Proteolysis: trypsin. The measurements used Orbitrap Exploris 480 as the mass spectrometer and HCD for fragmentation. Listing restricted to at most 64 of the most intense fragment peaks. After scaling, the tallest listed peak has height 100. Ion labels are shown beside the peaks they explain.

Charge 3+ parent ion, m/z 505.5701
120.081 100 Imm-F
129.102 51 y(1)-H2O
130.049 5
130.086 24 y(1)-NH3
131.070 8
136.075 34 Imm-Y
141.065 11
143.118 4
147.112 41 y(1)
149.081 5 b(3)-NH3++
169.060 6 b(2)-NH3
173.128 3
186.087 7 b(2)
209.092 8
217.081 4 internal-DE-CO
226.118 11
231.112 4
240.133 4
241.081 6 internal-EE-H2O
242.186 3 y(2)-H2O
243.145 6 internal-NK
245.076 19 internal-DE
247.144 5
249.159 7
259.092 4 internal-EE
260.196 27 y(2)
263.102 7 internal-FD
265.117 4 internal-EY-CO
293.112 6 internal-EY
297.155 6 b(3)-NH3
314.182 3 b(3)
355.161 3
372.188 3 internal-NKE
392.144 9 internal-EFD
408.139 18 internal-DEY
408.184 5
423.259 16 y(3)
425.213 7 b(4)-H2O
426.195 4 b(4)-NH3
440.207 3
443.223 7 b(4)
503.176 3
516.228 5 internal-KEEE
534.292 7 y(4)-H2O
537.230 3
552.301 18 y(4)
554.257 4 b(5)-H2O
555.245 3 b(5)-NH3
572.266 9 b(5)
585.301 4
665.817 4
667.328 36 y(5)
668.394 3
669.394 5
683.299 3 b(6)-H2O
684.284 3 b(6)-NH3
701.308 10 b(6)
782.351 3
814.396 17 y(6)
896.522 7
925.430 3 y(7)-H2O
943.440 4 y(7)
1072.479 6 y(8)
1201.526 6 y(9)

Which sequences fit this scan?
1) ANKEEEFDEYIK: 0.99

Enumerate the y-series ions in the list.
y1, y2, y3, y4, y5, y6, y7, y8 and y9.

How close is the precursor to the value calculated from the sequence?
The expected m/z is 505.5718, making the error -3.4 ppm.

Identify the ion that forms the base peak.
The peak at m/z 120.081 is Imm-F: the immonium ion of phenylalanine.